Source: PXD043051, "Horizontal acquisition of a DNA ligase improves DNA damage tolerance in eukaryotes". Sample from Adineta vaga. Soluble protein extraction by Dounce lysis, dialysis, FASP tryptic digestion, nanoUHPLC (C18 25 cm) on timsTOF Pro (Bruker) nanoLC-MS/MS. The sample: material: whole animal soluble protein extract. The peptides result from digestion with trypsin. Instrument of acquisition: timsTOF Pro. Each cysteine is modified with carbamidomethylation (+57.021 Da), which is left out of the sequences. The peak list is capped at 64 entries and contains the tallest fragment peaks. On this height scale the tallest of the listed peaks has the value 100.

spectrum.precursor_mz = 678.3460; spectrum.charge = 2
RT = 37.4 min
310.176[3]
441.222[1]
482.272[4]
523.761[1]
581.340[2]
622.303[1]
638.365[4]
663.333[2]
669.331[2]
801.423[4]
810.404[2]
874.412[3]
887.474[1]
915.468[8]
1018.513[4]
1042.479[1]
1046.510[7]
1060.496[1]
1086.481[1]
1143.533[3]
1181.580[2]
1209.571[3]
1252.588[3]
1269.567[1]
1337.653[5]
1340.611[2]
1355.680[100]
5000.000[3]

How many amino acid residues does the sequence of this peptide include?
The peptide has 11 residues.

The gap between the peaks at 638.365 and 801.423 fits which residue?
The distance between the peaks is 163.058, which fits the residue mass of tyrosine (Y), 163.063.

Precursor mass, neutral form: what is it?
1354.677 Da, i.e. (m/z − 1.00728) × 2.

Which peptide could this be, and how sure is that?
RIPDVGYNMYK - very high

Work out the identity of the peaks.
y2 at 310.176 | b4 at 482.272 | b9(2+) at 523.761 | b5 at 581.340 | b6 at 638.365 | precursor-H2O(2+) at 669.331 | b7 at 801.423 | y7 at 874.412 | a8 at 887.474 | b8 at 915.468 | a9 at 1018.513 | b9 at 1046.510 | a10 at 1181.580 | b10 at 1209.571 | precursor at 1355.680

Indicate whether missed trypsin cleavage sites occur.
1 skipped, after R1.